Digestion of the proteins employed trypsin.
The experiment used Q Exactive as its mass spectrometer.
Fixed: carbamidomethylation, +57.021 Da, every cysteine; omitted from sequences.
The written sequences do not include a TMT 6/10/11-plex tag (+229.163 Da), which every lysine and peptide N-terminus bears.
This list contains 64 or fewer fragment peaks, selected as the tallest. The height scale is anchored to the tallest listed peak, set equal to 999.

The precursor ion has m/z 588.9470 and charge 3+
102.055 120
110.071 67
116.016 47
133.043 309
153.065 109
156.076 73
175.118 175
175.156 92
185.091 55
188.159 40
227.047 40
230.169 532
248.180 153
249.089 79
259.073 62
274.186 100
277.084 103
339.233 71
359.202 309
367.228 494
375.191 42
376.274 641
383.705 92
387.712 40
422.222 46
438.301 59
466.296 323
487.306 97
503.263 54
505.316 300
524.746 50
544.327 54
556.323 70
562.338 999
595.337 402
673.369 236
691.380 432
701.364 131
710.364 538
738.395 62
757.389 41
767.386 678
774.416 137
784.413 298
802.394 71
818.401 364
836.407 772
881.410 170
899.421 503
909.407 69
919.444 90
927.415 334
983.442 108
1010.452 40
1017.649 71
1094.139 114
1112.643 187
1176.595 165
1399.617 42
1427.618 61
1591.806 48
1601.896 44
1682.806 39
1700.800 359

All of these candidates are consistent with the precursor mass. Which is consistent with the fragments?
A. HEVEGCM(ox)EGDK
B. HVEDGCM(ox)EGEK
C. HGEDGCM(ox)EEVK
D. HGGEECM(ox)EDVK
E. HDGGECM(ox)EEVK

HVEDGCM(ox)EGEK, option B. The b and y ions that match come to 3 for A, 10 for B, 2 for C, 2 for D and 2 for E.

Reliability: secure
Fragment annotation: 376.274 is y(1); 505.316 is y(2); 562.338 is y(3); 691.380 is y(4); 367.228 is b(1); 466.296 is b(2); 595.337 is b(3); 710.364 is b(4); 767.386 is b(5); 927.415 is b(6); 487.306 is y(2)-H2O; 544.327 is y(3)-H2O; 673.369 is y(4)-H2O; 774.416 is y(5)-CH4SO; 375.191 is b(5)-H2O++; 909.407 is b(6)-H2O; 1010.452 is b(7)-CH4SO; 339.233 is a(1); 438.301 is a(2); 899.421 is a(6); 249.089 is int. M(ox)E-CO; 259.073 is int. M(ox)E-H2O; 277.084 is int. M(ox)E; 102.055 is imm. E; 110.071 is imm. H; 133.043 is imm. C(cam); 230.169 is intact tag